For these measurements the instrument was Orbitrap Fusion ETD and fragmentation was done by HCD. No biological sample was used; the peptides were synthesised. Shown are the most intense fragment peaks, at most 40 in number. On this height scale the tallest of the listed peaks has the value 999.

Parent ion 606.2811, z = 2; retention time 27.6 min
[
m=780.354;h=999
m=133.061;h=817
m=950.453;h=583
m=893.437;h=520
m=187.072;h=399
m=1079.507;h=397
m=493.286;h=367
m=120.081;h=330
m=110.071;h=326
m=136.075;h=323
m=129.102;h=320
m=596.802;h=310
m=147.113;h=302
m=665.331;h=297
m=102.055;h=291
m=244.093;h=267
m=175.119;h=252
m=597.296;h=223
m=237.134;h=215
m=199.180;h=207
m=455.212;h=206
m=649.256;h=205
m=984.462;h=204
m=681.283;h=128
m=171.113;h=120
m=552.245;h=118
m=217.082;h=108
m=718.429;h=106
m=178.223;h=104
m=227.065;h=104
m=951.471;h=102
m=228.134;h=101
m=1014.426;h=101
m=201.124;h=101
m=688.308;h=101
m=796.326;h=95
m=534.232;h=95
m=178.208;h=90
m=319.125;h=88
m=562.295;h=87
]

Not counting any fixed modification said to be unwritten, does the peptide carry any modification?
None to report.

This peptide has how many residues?
A total of 11 residues.

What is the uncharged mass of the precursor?
1210.548 Da. Working: subtract the proton mass 1.00728 from the m/z, then multiply by 2.

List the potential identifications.
  VHAEDLDLGEN: 99%

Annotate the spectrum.
y1 = 133.06, y3 = 319.13, b2 = 237.13, b5 = 552.25, b6 = 665.33, b7 = 780.35, b8 = 893.44, b9 = 950.45, b10 = 1079.51, y2-H2O = 244.09, b5-H2O = 534.23, internal-LG = 171.11, internal-GE = 187.07, immonium E = 102.06, immonium H = 110.07, b9 isotope = 951.47

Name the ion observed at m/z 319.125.
The signal at m/z 319.125 is annotated y3: the last 3 residues (GEN), charge 1+.

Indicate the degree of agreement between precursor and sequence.
A theoretical m/z of 606.2806 puts the error at +0.9 ppm.